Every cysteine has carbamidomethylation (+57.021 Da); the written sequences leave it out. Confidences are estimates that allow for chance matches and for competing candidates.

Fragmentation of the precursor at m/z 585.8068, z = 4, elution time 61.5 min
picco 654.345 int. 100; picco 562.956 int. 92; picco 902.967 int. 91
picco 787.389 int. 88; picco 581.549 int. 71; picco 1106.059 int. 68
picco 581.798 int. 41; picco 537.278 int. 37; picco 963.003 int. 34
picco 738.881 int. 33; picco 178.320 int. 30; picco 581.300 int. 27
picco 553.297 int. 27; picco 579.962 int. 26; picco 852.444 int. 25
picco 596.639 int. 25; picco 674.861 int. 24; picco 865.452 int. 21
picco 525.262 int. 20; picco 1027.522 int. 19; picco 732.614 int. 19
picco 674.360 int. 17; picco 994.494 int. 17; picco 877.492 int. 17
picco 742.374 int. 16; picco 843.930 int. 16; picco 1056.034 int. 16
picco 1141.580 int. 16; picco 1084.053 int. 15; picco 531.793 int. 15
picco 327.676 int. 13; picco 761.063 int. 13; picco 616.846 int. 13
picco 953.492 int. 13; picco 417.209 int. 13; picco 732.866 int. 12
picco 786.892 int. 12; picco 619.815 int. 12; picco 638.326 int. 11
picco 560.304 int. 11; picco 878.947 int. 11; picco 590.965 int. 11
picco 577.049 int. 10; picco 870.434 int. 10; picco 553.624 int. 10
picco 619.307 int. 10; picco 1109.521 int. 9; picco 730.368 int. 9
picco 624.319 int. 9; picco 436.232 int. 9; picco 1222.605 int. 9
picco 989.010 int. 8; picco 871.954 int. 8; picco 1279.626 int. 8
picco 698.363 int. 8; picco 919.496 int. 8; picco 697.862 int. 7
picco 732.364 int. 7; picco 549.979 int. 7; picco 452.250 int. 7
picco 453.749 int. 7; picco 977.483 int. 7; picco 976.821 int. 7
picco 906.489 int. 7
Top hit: VNGERPVHGVGIDENITTASFK
Assignment confidence: 0.99
Modified residues: none; Calculated mass: 2339.1870 Da; Precursor error: +4.7 ppm; Matched intensity: 81%; Bonds covered: 18 of 21; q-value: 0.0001; Residues whose order the peaks leave open: R5-V7, S20-F21
Identified fragments: 327.676 y6(2+) | 417.209 c4 | 436.232 z4 | 452.250 y4 | 453.749 c8(2+) | 525.262 b15(3+) | 531.793 c10(2+) | 537.278 z5 | 553.297 y5 | 560.304 c11(2+) | 562.956 b16(3+) | 581.300 prec-H2O(4+) | 581.549 prec-NH3(4+) | 581.798 prec-NH3(4+) iso1 | 596.639 b17(3+) | 616.846 c12(2+) | 619.815 y11(2+) | 638.326 z6 | 654.345 y6 | 674.360 c13(2+) | 674.861 c13(2+) iso1 | 697.862 y13(2+) | 698.363 y13(2+) iso1 | 730.368 b14(2+) | 738.881 c14(2+) | 742.374 z21(3+) | 786.892 z15(2+) | 787.389 b15(2+) | 843.930 b16(2+) | 852.444 c16(2+) | 865.452 z8 | 902.967 c17(2+) | 906.489 c8 | 953.492 c18(2+) | 963.003 z18(2+) | 989.010 c19(2+) | 994.494 z9 | 1027.522 z19(2+) | 1056.034 z20(2+) | 1106.059 c21(2+) | 1109.521 z10 | 1222.605 z11 | 1279.626 z12

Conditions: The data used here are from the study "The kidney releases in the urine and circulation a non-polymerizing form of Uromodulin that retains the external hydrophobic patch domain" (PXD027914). Experimental condition: organism: Homo sapiens; method: Orbitrap Fusion Lumos, trypsin digest, EThcD. Protease used: trypsin. Tandem mass spectra were obtained by EThcD.